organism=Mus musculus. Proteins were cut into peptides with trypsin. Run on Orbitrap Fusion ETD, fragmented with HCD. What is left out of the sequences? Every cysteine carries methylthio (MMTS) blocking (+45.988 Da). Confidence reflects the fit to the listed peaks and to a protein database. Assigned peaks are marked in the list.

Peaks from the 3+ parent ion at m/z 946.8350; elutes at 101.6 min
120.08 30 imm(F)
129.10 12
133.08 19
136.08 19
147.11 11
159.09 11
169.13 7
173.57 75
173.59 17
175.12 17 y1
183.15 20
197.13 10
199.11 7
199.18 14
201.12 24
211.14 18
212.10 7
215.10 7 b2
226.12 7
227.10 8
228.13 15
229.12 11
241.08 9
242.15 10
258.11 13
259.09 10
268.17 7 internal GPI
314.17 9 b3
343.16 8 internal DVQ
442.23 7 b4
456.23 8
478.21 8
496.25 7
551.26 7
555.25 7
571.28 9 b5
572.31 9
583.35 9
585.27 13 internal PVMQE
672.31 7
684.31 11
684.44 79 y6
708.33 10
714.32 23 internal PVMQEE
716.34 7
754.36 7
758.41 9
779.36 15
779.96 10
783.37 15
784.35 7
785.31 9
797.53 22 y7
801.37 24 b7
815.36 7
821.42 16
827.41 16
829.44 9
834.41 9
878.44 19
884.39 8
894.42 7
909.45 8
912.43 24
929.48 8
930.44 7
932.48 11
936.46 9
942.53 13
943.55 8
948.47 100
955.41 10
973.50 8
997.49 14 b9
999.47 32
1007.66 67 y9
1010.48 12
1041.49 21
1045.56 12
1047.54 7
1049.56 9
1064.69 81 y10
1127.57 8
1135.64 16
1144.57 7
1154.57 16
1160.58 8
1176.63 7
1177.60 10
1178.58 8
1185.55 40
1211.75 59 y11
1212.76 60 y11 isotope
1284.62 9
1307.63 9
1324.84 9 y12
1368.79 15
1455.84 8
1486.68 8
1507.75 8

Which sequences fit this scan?
VDVQETEPVMQEEIFGPILPLVTVR - secure, 99%